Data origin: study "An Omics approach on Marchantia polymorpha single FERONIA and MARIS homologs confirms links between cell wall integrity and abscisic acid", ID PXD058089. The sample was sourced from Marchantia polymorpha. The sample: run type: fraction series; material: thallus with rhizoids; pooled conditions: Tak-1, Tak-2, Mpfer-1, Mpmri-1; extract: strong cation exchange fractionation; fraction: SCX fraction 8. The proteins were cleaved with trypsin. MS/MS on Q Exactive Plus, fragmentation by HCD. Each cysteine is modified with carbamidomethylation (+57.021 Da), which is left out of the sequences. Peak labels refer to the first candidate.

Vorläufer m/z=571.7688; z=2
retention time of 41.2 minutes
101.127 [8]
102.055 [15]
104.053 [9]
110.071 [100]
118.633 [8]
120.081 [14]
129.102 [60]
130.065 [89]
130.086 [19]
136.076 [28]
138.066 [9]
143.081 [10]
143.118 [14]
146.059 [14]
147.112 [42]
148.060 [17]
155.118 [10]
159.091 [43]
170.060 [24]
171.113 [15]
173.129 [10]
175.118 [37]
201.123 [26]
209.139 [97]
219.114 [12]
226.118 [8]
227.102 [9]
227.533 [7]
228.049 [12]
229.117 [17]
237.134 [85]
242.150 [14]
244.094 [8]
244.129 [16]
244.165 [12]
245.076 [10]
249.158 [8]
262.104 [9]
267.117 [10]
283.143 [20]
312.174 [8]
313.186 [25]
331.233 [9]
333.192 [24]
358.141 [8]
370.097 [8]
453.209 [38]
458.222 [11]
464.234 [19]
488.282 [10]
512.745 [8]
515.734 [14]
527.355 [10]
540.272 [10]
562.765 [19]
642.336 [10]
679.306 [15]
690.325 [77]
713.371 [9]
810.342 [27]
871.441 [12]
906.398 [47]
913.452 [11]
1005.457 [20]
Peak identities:
147.112	y1
333.192	y2
464.234	y3
690.325	y5
906.398	y7
1005.457	y8
237.134	b2
453.209	b4
679.306	b6
810.342	b7
129.102	y1-H2O
130.086	y1-NH3
209.139	a2
562.765	precursor-H2O 2+
173.129	internal VT-CO
201.123	internal VT
227.102	internal PE
358.141	internal PEM
102.055	immonium E
104.053	immonium M
110.071	immonium H
159.091	immonium W
Peptide matches:
  HVTDPEMWK - very high
PTMs: none; Elemental formula: C51H75N13O15S; Error: +0.4 ppm; Share of listed intensity explained: 57%; Bonds covered: 6 of 8; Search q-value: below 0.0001; Order taken from the database: T3-D4, P5-E6